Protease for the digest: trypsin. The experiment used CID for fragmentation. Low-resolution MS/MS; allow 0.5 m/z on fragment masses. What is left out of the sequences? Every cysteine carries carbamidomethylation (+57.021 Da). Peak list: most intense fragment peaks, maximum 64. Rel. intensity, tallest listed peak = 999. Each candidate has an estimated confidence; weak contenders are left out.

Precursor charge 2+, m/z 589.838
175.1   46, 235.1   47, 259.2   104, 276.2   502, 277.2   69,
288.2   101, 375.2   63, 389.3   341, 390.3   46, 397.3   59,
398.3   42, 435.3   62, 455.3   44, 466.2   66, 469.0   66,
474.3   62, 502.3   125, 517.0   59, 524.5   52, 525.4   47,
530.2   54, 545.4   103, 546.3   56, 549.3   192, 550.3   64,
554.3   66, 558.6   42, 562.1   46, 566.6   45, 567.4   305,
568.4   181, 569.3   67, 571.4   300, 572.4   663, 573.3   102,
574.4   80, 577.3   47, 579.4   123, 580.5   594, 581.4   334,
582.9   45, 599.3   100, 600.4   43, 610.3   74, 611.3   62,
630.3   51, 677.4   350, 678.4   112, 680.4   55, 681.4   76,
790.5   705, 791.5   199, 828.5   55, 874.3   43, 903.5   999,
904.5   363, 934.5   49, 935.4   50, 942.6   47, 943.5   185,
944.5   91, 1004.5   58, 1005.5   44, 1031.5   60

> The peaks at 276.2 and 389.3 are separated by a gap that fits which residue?
Gap of 113.1 observed, consistent with residue mass 113.1 for leucine or isoleucine (L/I).

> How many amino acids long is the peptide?
Peptide length = 9 residues.

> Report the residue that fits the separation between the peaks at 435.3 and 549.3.
The gap comes to 114.0. The residue that fits is asparagine (N), residue mass 114.0.

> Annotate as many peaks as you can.
y1 175.1; b2-NH3 259.2; b2 276.2; y2 288.2; b3 389.3; b3 isotope 390.3; y3 435.3; a4 474.3; b4 502.3; y4 549.3; y4 isotope 550.3; precursor-H2O++ 580.5; b5 630.3; y5 677.4; y5 isotope 678.4; y6 790.5; y6 isotope 791.5; y7 903.5; y7 isotope 904.5; b8 1004.5; b8 isotope 1005.5

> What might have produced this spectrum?
FQILQNFIR, probability 99%

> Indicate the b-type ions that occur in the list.
b2, b3, b4, b5 and b8.

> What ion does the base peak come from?
You are looking at y7 at m/z 903.5, which corresponds to the last 7 residues (ILQNFIR), charge 1+.

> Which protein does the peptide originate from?
MACPF domain-containing protein (A0A8W8IH43), residues 790 to 798.

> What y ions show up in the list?
y1, y2, y3, y4, y5, y6 and y7.